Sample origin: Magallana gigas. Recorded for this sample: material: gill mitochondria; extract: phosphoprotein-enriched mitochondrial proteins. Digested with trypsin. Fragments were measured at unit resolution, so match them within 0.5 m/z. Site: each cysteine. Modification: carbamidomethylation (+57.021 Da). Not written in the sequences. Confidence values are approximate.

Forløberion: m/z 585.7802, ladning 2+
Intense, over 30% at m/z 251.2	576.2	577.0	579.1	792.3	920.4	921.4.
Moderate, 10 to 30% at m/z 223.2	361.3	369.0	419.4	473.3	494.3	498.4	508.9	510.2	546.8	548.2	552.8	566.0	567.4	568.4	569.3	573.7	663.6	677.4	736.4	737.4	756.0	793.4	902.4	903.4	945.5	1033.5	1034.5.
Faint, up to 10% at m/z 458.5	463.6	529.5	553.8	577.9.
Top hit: HIQDEEMIR
Certainty: near certain, 99%
Modifications: none
Precursor mass error: -3.5 ppm
Intensity explained: 53%
Neutral mass: 1169.546 Da
Annotated peaks: 920.4 is y7 | 577.0 is prec-H2O^2 | 921.4 is y7 iso1 | 251.2 is b2 | 792.3 is y6 | 223.2 is a2 | 677.4 is y5 | 1033.5 is y8 | 548.2 is y4 | 494.3 is b4 | 903.4 is y7-NH3 | 902.4 is y7-H2O | 361.3 is b3-H2O | 1034.5 is y8 iso1 | 419.4 is y3 | 793.4 is y6 iso1